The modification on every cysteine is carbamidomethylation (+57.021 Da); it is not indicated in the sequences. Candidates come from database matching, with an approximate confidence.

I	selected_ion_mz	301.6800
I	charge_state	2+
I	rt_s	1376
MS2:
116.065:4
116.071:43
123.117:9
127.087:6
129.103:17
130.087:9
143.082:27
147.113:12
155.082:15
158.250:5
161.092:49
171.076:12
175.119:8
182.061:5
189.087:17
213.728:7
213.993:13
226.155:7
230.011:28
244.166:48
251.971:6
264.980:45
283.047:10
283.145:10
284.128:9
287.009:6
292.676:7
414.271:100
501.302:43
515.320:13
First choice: TSLGPK (prob. 90%)
Precursor mass error: +3.2 ppm
Matched intensity: 58%
Neutral mass: 601.345 Da
Peak labels: 147.11 -> y1, 244.17 -> y2, 414.27 -> y4, 501.30 -> y5, 189.09 -> b2, 129.10 -> y1-H2O, 130.09 -> y1-NH3, 226.16 -> y2-H2O, 171.08 -> b2-H2O, 161.09 -> a2, 292.68 -> prec-H2O++, 127.09 -> int(GP-CO), 155.08 -> int(GP)

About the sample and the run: The sample was obtained from Homo sapiens. The data were collected using HCD fragmentation.